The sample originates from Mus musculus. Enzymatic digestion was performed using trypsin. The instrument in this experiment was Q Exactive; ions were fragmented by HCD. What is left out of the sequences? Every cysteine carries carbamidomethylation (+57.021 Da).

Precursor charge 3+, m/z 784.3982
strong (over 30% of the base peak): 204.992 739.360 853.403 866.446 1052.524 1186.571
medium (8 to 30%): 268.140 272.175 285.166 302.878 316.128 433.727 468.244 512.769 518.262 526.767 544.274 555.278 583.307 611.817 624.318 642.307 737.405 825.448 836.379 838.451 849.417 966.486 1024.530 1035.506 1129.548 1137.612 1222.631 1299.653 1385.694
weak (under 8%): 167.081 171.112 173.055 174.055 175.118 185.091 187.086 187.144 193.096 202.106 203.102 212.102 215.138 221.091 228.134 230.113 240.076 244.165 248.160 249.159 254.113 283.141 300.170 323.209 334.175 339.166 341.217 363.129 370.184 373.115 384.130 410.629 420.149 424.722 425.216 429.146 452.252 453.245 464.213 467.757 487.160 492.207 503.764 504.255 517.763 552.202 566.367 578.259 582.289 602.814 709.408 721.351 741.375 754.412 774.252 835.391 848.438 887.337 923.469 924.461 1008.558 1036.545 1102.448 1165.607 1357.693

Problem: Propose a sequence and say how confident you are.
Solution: QRPGQGLEWIGYINPSSGYTK (near certain)

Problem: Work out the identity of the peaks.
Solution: PS-H2O internal 167.081 | GL internal 171.112 | PS internal 185.091 | GY-CO internal 193.096 | NP internal 212.102 | GY internal 221.091 | IN internal 228.134 | y2 248.160 | b2-NH3 268.140 | WI-CO internal 272.175 | PGQ internal 283.141 | b2 285.166 | WI internal 300.170 | EW internal 316.128 | IGY internal 334.175 | y7²⁺ 370.184 | b8-H2O²⁺ 424.722 | b8-NH3²⁺ 425.216 | b8²⁺ 433.727 | PGQGL internal 453.245 | y4 468.244 | PSSGY internal 492.207 | b9-H2O²⁺ 517.763 | b9²⁺ 526.767 | y5 555.278 | PGQGLE internal 582.289 | b10²⁺ 583.307 | b11-H2O²⁺ 602.814 | b11²⁺ 611.817 | b6 624.318 | y6 642.307 | a7 709.408 | y7-H2O 721.351 | b7 737.405 | y7 739.360 | b13-NH3²⁺ 741.375 | y8-H2O 835.391 | y8-NH3 836.379 | a8 838.451 | b8-H2O 848.438 | b8-NH3 849.417 | y8 853.403 | b8 866.446 | y9 966.486 | a9 1024.530 | b9-NH3 1035.506 | b9 1052.524 | y10 1129.548 | a10 1137.612 | b10 1165.607 | y11 1186.571 | b11 1222.631 | y12 1299.653 | a12 1357.693 | b12 1385.694

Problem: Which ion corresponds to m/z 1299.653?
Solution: Identity of m/z 1299.653: y12 - the last 12 residues (IGYINPSSGYTK), charge 1+.